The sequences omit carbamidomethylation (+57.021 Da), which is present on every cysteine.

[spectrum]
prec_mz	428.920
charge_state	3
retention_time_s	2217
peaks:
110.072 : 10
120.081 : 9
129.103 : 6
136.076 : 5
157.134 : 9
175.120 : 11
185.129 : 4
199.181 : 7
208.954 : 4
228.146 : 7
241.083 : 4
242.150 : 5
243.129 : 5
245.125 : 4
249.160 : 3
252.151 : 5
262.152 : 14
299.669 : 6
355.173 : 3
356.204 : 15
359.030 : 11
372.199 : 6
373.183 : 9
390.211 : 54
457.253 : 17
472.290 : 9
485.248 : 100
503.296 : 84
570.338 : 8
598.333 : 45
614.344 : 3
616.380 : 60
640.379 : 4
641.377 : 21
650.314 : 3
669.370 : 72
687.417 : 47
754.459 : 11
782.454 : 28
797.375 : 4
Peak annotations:
- 175.120: y1 +R
- 262.152: y2 +S
- 390.211: y3 +Q
- 503.296: y4 +L
- 252.151: y4^2
- 616.380: y5 +L
- 687.417: y6 +A
- 228.146: b2 +RA
- 356.204: b3 +Q
- 485.248: b4 +E
- 243.129: b4^2
- 598.333: b5 +L
- 299.669: b5^2
- 669.370: b6 +A
- 782.454: b7 +L
- 245.125: y2-NH3
- 372.199: y3-H2O
- 373.183: y3-NH3
- 457.253: a4
- 570.338: a5
- 641.377: a6
- 754.459: a7
- 157.134: internal-LA-CO
- 185.129: internal-LA
- 242.150: internal-LQ
ID: RAQELALLQSR
Probability: 99%
Modified residues: none
Calculated monoisotopic mass: 1283.7310 Da
Explained intensity: 88%
Cleavages seen: 9 of 10
Protein: Pericentrin (PCNT, O95613)
Position in protein: 288-298
Organism: Homo sapiens
Precursor neutral mass: 1283.738 Da
Stretches of unproven order: R1-A2

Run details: Sample organism: Homo sapiens. Protein cleavage by trypsin. The peptide ions were fragmented by HCD.